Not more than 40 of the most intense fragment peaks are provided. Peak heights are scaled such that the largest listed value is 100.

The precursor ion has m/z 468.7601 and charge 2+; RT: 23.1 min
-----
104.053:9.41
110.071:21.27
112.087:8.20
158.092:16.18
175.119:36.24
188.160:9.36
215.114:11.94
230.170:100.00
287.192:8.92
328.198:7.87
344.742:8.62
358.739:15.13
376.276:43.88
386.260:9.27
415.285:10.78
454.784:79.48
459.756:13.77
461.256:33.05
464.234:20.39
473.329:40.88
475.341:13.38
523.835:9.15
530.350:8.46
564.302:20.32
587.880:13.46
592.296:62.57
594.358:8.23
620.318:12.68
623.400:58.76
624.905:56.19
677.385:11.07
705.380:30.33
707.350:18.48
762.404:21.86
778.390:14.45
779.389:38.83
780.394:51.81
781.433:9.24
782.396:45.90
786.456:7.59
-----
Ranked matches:
1. (tmt)-SGSMLGR | 98%
Precursor error: -0.5 ppm
Stretches of unproven order: G2-S3
Annotated peaks: 104.053 [imm(M)], 112.087 [imm(R-NH3)], 158.092 [y1-NH3], 175.119 [y1], 215.114 [y2-NH3], 230.170 [tag ion], 328.198 [y3-NH3], 459.756 [prec-H2O++], 461.256 [b3], 564.302 [a4], 592.296 [b4], 620.318 [y6], 677.385 [a5], 705.380 [b5], 762.404 [b6]

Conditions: The sample derives from Felis catus. Experimental condition: material: kidney medulla. The proteins underwent trypsin digestion. Instrument = Orbitrap Fusion Lumos.